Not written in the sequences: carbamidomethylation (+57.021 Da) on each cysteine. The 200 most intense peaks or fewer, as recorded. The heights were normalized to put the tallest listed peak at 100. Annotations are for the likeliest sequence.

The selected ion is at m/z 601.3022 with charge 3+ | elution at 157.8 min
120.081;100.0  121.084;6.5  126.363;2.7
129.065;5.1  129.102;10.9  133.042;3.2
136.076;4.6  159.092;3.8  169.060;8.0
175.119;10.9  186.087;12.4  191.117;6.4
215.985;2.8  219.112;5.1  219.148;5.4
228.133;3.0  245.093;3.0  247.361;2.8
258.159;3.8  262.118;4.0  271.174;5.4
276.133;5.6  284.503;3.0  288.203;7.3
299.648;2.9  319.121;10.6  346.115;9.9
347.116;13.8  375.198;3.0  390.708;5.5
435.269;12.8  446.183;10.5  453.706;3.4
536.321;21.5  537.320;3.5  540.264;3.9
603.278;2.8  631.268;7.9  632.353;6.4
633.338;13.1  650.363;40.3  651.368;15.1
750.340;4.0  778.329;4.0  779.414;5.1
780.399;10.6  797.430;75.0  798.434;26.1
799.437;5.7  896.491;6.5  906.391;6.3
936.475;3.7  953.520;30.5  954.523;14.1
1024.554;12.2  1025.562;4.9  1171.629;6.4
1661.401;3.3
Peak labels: immonium F (120.08); immonium F M+1 (121.08); internal AG (129.07); immonium C(cam) (133.04); immonium W (159.09); b(2)-NH3 (169.06); y(1) (175.12); b(2) (186.09); internal FA-CO (191.12); internal FA (219.11); internal AGV (228.13); internal FN (262.12); y(2)-NH3 (271.17); internal FAG (276.13); y(2) (288.20); internal CW-CO (319.12); b(3) (346.12); internal CW (347.12); y(6)-NH3^2+ (390.71); y(3) (435.27); internal CWV (446.18); y(4) (536.32); y(4) M+1 (537.32); b(5) (631.27); y(5)-H2O (632.35); y(5)-NH3 (633.34); y(5) (650.36); y(5) M+1 (651.37); a(6) (750.34); b(6) (778.33); y(6)-H2O (779.41); y(6)-NH3 (780.40); y(6) (797.43); y(6) M+1 (798.43); y(6) M+2 (799.44); y(7) (896.49); b(8) (906.39); y(8)-NH3 (936.48); y(8) (953.52); y(8) M+1 (954.52); y(9) (1024.55); y(9) M+1 (1025.56); y(10) (1171.63)
Interpretation: GQCWVFAGVFNTFLR 99%
PTMs: only the fixed ones | Elemental formula: C85H120N22O20S | Error: +4.3 ppm | Bond coverage: 12 of 14 | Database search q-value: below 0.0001 | Organism: Homo sapiens | Precursor neutral mass: 1800.885 Da | Termini: one end was not made by the enzyme

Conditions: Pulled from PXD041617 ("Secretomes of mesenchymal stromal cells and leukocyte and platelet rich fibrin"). The sample analysed here came from Homo sapiens. Recorded for this sample: material: L-PRF conditioned medium; extract: conditioned medium, 3 kDa ultrafiltration. Proteins were proteolysed with trypsin. Data were collected with HCD fragmentation on LTQ Orbitrap Elite.